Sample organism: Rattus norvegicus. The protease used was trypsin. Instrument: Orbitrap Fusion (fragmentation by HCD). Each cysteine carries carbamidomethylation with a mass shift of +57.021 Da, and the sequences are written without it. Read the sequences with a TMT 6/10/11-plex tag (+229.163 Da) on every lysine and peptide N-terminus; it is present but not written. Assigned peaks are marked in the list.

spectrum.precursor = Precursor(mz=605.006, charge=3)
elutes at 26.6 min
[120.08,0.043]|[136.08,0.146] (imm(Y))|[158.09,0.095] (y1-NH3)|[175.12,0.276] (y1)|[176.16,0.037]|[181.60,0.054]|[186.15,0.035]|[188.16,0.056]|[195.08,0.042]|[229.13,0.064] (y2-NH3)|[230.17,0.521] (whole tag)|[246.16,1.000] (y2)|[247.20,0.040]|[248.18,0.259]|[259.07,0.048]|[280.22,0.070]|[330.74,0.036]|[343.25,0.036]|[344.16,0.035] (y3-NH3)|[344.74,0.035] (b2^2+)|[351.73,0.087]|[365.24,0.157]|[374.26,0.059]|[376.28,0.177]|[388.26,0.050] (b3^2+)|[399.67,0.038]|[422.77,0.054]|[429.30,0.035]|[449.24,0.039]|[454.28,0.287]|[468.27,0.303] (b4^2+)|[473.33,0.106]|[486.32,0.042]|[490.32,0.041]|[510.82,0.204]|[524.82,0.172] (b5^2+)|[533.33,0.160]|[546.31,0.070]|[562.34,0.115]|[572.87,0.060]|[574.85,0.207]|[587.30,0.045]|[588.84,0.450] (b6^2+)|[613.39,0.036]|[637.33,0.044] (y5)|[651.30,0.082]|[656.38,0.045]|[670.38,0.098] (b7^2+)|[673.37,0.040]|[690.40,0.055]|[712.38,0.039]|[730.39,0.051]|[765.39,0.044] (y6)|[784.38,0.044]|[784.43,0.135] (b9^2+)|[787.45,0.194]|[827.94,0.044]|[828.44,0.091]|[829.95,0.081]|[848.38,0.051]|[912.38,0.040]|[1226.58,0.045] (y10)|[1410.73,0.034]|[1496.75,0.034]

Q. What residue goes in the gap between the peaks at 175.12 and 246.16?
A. The residue matching the gap of 71.04 is alanine (A), residue mass 71.04.

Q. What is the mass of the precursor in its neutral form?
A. (m/z − 1.00728) × 3 = 1811.996 Da.

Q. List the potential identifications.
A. KTSCLQYLDAR
P(correct): 0.99

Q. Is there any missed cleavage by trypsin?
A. The count is 1, after K1.